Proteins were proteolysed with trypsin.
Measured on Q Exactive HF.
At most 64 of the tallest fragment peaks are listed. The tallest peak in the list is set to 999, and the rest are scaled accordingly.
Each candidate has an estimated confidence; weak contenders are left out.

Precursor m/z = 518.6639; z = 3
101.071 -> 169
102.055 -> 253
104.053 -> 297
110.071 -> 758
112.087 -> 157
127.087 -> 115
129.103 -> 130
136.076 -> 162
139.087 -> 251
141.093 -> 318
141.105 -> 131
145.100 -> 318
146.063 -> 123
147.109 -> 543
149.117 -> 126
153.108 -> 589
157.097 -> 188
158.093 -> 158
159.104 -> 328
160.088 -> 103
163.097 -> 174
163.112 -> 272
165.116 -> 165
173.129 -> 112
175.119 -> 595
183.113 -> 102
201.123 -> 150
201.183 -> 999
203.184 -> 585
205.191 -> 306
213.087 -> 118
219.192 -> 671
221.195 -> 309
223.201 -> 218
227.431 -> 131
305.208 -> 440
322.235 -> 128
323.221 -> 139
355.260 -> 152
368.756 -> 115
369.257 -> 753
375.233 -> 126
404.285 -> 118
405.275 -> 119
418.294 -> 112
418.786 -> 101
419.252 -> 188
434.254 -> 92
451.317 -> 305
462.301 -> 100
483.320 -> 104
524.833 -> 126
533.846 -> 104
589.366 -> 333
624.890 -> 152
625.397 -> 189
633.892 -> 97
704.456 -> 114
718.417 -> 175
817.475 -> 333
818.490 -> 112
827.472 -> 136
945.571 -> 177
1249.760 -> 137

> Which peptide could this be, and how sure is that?
(itraq8)-K(itraq8)VETLSLR
Certainty: very high

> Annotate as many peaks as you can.
175.12 (y1), 375.23 (y3), 589.37 (y5), 718.42 (y6), 817.48 (y7), 369.26 (b1²⁺), 418.79 (b2²⁺), 483.32 (b3²⁺), 533.85 (b4²⁺), 633.89 (b6²⁺), 158.09 (y1-NH3), 524.83 (b4-H2O²⁺), 1249.76 (b6-NH3), 624.89 (b6-H2O²⁺), 102.06 (immonium E), 112.09 (immonium R-NH3), 625.40 (b6-H2O²⁺ isotope)